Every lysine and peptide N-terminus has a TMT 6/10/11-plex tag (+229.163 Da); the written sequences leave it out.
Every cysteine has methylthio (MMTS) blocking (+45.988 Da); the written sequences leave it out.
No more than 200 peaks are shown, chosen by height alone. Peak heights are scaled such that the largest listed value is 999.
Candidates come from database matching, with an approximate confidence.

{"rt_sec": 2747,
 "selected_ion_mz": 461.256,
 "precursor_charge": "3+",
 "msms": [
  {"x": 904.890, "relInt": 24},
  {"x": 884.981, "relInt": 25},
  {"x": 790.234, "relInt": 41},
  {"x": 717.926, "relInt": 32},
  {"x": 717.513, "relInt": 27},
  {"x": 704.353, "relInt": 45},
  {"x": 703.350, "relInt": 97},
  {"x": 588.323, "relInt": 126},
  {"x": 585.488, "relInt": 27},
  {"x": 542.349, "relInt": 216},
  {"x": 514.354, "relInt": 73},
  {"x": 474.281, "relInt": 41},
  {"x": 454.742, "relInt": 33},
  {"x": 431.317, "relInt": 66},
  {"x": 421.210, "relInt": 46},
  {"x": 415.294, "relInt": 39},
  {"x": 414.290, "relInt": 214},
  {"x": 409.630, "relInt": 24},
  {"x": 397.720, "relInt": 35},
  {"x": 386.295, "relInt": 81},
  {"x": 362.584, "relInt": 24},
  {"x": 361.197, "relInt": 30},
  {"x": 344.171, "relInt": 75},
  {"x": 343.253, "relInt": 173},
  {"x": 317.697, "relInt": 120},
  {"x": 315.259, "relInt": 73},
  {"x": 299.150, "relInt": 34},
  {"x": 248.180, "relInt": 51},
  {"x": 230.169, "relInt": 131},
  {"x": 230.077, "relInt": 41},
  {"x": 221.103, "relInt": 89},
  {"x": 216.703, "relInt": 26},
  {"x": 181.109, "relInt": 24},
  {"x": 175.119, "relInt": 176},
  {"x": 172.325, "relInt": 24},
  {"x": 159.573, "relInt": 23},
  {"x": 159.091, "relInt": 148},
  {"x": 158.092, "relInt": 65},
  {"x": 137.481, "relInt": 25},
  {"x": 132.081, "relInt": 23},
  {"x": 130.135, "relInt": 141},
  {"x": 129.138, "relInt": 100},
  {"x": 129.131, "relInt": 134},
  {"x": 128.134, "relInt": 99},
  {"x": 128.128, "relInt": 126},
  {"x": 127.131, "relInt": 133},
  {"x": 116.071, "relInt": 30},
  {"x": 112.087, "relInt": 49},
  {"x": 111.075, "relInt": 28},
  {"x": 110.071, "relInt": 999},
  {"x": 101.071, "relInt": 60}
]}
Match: LAQHDNLWR, secure
Theoretical neutral mass: 1380.7465 Da
Backbone bonds with an ion: 8 of 8
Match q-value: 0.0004
Precursor neutral mass: 1380.746 Da
Residues whose order the peaks leave open: none
Peak annotations:
101.071,immonium Q
110.071,immonium H
111.075,immonium H iso1
112.087,immonium R-17
127.131,tag reporter
128.128,tag reporter
128.134,tag reporter
129.131,tag reporter
129.138,tag reporter
130.135,tag reporter
158.092,y1-17
159.091,immonium W
175.119,y1
230.077,int DN
230.169,intact tag
315.259,a1
343.253,b1
344.171,y2-17
361.197,y2
386.295,a2
397.720,b5^2
414.290,b2
415.294,b2 iso1
454.742,b6^2
474.281,y3
514.354,a3
542.349,b3
588.323,y4
703.350,y5
704.353,y5 iso1

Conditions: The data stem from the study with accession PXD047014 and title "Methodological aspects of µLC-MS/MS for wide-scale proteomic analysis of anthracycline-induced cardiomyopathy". Derived from Oryctolagus cuniculus. Sample details: strain: New Zealand White; material: left ventricular myocardium; tmt channels: daunorubicin-treated and saline control, 3 animals each. Enzymatic digestion was performed using trypsin. For these measurements the instrument was Q Exactive and fragmentation was done by HCD.